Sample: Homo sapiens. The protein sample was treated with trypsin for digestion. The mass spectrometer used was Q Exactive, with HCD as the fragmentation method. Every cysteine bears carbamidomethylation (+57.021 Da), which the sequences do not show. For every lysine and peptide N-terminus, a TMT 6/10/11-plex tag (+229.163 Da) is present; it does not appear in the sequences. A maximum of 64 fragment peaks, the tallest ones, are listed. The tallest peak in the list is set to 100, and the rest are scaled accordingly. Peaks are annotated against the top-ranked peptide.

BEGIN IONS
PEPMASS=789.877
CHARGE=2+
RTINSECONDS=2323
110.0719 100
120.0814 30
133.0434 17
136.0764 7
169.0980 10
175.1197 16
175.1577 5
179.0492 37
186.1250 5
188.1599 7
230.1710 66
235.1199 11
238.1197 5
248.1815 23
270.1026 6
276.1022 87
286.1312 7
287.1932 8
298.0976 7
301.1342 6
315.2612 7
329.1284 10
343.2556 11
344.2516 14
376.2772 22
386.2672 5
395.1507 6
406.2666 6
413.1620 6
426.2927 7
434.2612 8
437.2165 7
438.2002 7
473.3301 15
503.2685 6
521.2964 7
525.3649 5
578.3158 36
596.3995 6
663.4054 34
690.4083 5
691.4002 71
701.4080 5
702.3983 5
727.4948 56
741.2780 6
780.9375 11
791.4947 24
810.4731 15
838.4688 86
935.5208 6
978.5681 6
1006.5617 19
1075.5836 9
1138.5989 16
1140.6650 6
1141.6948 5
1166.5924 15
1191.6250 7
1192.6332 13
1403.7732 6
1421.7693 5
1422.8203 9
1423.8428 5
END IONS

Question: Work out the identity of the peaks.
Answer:
179.0492	y1
276.1022	y2
413.1620	y3
741.2780	y6
287.1932	b1
434.2612	b2
521.2964	b3
578.3158	b4
691.4002	b5
838.4688	b6
935.5208	b7
1006.5617	b8
1166.5924	b9
395.1507	y3-H2O
406.2666	a2
663.4054	a5
810.4731	a6
978.5681	a8
1138.5989	a9
169.0980	internal PA
235.1199	internal HP
270.1026	internal CH-CO
298.0976	internal CH
329.1284	internal PAC
110.0719	Imm-H
120.0814	Imm-F
133.0434	Imm-C(cam)
230.1710	cleaved tag

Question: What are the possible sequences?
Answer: GFSGIFPACHPC [0.99]

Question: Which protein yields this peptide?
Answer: Laminin subunit beta-2 (LAMB2, P55268), residues 1179 to 1190.